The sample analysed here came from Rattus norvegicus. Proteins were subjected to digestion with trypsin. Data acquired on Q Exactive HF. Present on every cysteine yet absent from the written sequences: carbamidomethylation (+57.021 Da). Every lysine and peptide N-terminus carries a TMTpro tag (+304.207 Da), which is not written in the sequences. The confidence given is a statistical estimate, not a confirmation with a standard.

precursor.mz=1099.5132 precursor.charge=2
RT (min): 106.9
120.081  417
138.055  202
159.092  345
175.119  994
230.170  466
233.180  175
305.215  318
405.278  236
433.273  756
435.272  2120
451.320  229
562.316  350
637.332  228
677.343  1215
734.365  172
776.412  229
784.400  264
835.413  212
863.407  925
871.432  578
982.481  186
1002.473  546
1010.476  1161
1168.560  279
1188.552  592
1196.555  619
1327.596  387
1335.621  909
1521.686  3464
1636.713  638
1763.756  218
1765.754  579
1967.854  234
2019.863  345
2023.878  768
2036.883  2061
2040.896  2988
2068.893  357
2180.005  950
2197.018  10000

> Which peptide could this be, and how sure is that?
#1 QEDGEFWMSFSDFLR | secure

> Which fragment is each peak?
120.081 Imm-F
159.092 Imm-W
175.119 y1
305.215 whole tag
405.278 a1
433.273 b1
435.272 y3
562.316 b2
637.332 y5
677.343 b3
734.365 b4
784.400 y6
835.413 a5
863.407 b5
871.432 y7
982.481 a6
1002.473 y8
1010.476 b6
1168.560 a7
1188.552 y9
1196.555 b7
1327.596 b8
1335.621 y10
1521.686 y12
1636.713 y13
1763.756 b12
1765.754 y14